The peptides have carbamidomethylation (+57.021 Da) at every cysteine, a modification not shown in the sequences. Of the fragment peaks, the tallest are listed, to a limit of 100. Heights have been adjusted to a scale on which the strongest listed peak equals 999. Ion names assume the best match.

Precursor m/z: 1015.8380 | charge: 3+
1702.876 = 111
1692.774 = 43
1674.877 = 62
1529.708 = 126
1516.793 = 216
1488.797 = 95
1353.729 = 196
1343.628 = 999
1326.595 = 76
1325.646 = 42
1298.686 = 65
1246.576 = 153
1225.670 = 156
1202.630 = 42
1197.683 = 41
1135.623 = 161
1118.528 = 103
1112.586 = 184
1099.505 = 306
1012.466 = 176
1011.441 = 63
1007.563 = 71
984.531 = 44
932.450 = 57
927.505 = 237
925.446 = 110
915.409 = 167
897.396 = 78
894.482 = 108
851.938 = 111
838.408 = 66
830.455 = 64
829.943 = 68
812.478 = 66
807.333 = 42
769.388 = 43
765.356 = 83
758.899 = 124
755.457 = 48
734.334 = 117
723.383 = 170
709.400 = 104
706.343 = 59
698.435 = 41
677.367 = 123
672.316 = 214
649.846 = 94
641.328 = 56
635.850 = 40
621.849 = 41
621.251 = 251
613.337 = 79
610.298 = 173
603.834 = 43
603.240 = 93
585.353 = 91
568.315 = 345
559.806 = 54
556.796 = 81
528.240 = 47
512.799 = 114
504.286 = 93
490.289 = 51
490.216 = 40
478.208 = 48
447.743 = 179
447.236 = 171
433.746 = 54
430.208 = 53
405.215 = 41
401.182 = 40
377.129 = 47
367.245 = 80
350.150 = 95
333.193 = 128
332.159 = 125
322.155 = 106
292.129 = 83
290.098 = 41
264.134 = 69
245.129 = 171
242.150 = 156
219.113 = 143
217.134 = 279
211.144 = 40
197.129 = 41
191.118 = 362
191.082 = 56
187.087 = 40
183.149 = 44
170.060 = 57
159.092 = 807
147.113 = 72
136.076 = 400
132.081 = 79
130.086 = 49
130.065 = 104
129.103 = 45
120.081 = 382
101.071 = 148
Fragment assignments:
- 147.113: y1 +K
- 333.193: y2 +W
- 447.236: y3 +N
- 610.298: y4 +Y
- 723.383: y5 +L
- 838.408: y6 +D
- 925.446: y7 +S
- 1012.466: y8 +S
- 1099.505: y9 +S
- 1246.576: y10 +F
- 1343.628: y11 +P
- 672.316: y11²⁺
- 1529.708: y12 +W
- 765.356: y12²⁺
- 1692.774: y13 +Y
- 219.113: b2 +AF
- 585.353: b5 +PLR
- 698.435: b6 +L
- 755.457: b7 +G
- 812.478: b8 +G
- 927.505: b9 +N(deam)
- 984.531: b10 +G
- 1112.586: b11 +Q
- 556.796: b11²⁺
- 1225.670: b12 +L
- 613.337: b12²⁺
- 1353.729: b13 +Q
- 677.367: b13²⁺
- 1516.793: b14 +Y
- 758.899: b14²⁺
- 1702.876: b15 +W
- 851.938: b15²⁺
- 129.103: y1-H2O
- 130.086: y1-NH3
- 430.208: y3-NH3
- 1326.595: y11-NH3
- 191.118: a2
- 1488.797: a14
- 1674.877: a15
- 183.149: PL-CO internal
- 211.144: PL internal
- 217.134: FP-CO internal
- 242.150: QL internal
- 245.129: FP internal
- 264.134: QY-CO internal
- 290.098: SSD internal
- 292.129: QY internal
- 322.155: YW-CO internal
- 332.159: PFS internal
- 350.150: YW internal
- 367.245: PLR internal
- 377.129: SSSD internal
- 405.215: LQY internal
- 478.208: QYW internal
- 621.251: PFSSSD internal
- 101.071: imm. Q
- 120.081: imm. F
- 136.076: imm. Y
- 159.092: imm. W
Best hit: AFPLRLGGN(deam)GQLQYWPFSSSDLYNWK (confident, 99%)
Mods: deamidation on N9 | Formula: C144H201N35O39 | Calculated mass: 3044.4821 Da | Cleavages seen: 22 of 25 | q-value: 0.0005 | Measured neutral mass: 3044.492 Da | Stretches of unproven order: A1-F2, P3-R5

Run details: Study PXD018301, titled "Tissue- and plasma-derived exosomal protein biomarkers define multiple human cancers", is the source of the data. Species in the dataset: Homo sapiens and Mus musculus. Sample details: strain: AsPC-1 (pancreatic cancer cell line); material: exosomes from cell culture supernatant; extract: sequential ultracentrifugation, tryptic digest. The digestion used trypsin. Fragmentation was done with HCD.